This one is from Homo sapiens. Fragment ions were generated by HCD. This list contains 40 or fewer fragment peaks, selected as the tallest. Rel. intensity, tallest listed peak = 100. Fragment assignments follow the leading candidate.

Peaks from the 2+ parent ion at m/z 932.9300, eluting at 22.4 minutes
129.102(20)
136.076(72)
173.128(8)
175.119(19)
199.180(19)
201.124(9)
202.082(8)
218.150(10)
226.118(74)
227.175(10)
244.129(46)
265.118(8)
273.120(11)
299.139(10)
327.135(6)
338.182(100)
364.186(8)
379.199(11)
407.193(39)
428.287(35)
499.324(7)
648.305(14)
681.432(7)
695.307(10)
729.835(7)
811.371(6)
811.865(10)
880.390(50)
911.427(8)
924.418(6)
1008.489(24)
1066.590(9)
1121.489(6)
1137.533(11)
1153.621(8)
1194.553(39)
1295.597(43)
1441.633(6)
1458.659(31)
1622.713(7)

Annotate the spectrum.
175.119: y1 +R | 338.182: y2 +Y | 695.307: y5 +NQD | 880.390: y7 +GQ | 1008.489: y8 +K | 1137.533: y9 +E | 1194.553: y10 +G | 1295.597: y11 +T | 648.305: y11^2 | 1458.659: y12 +Y | 729.835: y12^2 | 811.371: y13^2 +Y | 244.129: b2 +[Carbamyl]-SL | 407.193: b3 +Y | 1441.633: y12-NH3 | 226.118: b2-H2O | 379.199: a3 | 924.418: precursor-NH3^2 | 265.118: internal YT | 299.139: internal YY-CO | 327.135: internal YY | 136.076: Y immonium

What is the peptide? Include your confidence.
* [Carbamyl]-SLYYTGEKGQNQDYR: very strong, 99%

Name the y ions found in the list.
y1, y2, y5, y7, y8, y9, y10, y11, y12 and y13.